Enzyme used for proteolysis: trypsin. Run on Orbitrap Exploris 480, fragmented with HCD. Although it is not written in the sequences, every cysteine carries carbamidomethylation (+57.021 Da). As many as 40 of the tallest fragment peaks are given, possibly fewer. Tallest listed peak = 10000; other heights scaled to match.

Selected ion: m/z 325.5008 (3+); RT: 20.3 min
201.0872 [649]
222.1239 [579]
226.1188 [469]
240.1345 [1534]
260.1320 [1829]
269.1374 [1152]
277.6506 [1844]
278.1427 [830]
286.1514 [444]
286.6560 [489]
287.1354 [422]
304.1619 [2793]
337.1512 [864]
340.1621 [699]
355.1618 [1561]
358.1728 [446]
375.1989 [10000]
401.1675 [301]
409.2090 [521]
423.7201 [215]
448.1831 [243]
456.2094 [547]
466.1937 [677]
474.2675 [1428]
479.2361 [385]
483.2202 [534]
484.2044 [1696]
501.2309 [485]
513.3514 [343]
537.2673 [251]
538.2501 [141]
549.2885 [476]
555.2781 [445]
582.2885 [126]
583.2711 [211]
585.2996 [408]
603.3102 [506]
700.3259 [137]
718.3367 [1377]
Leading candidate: QKDEVAER 99%
PTMs: none | Calculated mass: 973.4829 Da | Error: -2.4 ppm | Backbone bonds with an ion: 6 of 7 | Observed mass: 973.481 Da
Explained peaks: 201.0872 is internal AE | 240.1345 is b2-NH3 | 286.1514 is y2-H2O | 287.1354 is y2-NH3 | 304.1619 is y2 | 355.1618 is b3-NH3 | 358.1728 is y3-NH3 | 375.1989 is y3 | 423.7201 is y7++ | 474.2675 is y4 | 483.2202 is b4-H2O | 484.2044 is b4-NH3 | 501.2309 is b4 | 582.2885 is b5-H2O | 583.2711 is b5-NH3 | 585.2996 is y5-H2O | 603.3102 is y5 | 700.3259 is y6-H2O | 718.3367 is y6